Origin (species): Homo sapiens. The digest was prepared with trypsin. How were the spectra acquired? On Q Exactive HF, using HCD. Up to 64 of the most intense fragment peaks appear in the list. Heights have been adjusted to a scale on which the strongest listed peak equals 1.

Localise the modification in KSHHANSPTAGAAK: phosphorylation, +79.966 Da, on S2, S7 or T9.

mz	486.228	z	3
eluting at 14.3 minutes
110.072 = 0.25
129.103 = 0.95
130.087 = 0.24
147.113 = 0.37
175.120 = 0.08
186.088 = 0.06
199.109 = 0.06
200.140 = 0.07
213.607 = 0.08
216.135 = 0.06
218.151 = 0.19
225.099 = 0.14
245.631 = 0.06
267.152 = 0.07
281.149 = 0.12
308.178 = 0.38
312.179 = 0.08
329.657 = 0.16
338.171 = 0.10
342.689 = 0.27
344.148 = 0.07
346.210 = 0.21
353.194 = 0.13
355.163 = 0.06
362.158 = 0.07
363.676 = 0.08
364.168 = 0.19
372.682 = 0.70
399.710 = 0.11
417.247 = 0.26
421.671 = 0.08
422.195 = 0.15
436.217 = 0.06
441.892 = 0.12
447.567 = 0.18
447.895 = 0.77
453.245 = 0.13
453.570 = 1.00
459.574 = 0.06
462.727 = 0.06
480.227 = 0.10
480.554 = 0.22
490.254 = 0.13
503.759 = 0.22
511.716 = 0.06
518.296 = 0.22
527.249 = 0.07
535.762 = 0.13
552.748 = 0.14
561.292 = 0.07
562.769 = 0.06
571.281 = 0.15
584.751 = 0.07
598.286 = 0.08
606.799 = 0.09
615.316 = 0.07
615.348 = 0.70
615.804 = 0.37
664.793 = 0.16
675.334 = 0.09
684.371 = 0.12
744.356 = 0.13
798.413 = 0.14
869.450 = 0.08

With the modification on S7 there is a fit to y7^2+ at 308.178, y6 at 518.296 and y7 at 615.348; with it on T9 there is not. b3 at 353.194, b4 at 490.254 and y11^2+ at 552.748 can be explained by S7 but not by S2. The site turns out to be S7: KSHHANS(+79.97)PTAGAAK.

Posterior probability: 0.99
Marked peaks:
imm. H: 110.072
y1-H2O: 129.103
y1-NH3: 130.087
y1: 147.113
int. AN: 186.088
b2-NH3: 199.109
y2-H2O: 200.140
b2: 216.135
y2: 218.151
int. SH: 225.099
b4^2+: 245.631
b5^2+: 281.149
y7^2+: 308.178
b6-NH3^2+: 329.657
b6^2+: 338.171
y8-H3PO4^2+: 342.689
int. SHH-H2O: 344.148
y4: 346.210
b3: 353.194
int. SHH: 362.158
b7-H3PO4^2+: 372.682
y9-H3PO4^2+: 399.710
y5: 417.247
b7^2+: 421.671
prec-H3PO4^3+: 453.570
prec-H2O^3+: 480.227
prec-NH3^3+: 480.554
b4: 490.254
y11-H3PO4^2+: 503.759
b9-H2O^2+: 511.716
y6: 518.296
b11-H3PO4^2+: 535.762
y11^2+: 552.748
b5: 561.292
b12-H3PO4^2+: 571.281
b11^2+: 584.751
b13-H3PO4^2+: 606.799
y7: 615.348
y13-H3PO4^2+: 615.804
y13^2+: 664.793
b6: 675.334
y8-H3PO4: 684.371
b7-H3PO4: 744.356
y9-H3PO4: 798.413
y10-H3PO4: 869.450